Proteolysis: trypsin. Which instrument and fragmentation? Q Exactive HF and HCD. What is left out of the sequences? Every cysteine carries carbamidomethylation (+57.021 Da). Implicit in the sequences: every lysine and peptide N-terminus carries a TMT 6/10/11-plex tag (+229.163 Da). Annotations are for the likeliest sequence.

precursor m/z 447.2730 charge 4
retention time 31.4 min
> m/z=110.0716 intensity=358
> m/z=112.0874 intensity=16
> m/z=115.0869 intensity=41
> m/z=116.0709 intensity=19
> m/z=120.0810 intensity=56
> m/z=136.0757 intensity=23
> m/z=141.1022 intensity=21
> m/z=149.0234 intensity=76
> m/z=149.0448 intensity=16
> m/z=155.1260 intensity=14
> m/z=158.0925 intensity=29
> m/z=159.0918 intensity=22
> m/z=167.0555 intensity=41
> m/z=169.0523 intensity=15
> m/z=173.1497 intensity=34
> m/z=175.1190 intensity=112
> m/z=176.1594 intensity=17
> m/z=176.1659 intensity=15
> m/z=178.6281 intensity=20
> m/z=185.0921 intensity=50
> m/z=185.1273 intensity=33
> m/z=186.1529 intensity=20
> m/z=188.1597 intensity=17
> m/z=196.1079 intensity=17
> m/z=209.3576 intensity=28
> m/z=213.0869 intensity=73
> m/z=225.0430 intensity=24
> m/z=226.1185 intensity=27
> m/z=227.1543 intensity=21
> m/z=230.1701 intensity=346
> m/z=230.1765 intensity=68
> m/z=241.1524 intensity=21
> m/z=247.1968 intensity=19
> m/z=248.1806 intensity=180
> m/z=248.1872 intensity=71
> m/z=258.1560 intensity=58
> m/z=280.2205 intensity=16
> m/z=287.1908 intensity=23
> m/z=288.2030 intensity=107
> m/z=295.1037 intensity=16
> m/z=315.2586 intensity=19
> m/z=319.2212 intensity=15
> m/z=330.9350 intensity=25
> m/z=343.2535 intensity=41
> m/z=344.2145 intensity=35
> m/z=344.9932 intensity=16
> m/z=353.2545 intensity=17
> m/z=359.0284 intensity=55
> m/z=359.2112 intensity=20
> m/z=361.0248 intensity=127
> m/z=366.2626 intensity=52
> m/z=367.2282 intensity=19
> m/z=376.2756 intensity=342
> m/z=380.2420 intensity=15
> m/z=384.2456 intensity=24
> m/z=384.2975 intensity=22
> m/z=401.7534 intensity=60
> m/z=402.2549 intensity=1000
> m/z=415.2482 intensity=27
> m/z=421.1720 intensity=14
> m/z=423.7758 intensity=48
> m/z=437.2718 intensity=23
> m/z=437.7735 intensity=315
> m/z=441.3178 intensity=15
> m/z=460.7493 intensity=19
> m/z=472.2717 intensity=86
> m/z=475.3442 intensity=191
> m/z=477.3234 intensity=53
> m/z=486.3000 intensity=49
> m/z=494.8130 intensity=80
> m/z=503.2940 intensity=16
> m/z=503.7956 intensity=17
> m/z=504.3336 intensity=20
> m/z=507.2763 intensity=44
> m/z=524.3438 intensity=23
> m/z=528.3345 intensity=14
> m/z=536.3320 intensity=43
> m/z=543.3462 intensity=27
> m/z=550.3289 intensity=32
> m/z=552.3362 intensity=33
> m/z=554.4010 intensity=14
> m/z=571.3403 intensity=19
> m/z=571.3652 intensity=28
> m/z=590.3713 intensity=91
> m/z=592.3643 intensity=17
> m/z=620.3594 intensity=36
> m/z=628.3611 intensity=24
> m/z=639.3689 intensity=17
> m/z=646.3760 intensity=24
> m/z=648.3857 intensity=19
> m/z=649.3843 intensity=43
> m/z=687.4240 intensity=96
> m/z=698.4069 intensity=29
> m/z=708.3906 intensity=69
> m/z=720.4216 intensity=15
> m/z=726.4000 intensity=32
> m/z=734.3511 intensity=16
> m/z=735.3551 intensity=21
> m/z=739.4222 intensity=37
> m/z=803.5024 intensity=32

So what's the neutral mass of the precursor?
Neutral mass = 4 × (m/z − 1.00728) = 1785.063 Da.

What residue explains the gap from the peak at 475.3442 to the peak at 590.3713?
The spacing of 115.0271 matches aspartate (D), whose residue mass is 115.0269.

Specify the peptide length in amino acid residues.
Peptide length = 10 residues.

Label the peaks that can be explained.
- 376.28: y1+
- 475.34: y2+
- 590.37: y3+
- 687.42: y4+
- 344.21: y4++
- 803.50: b3+
- 402.25: b3++
- 437.77: b4++
- 486.30: b5++
- 550.33: b6++
- 230.17: whole tag

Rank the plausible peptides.
KTDAPQPDVK (0.99)

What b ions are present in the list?
b3, b4, b5 and b6.

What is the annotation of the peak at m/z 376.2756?
That peak, m/z 376.2756, is y1+: the last residue (K), charge 1+.

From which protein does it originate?
Calnexin (CANX, P27824), residues 516 to 525.

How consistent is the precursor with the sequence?
The error is +1.3 ppm, given a calculated m/z of 447.2724.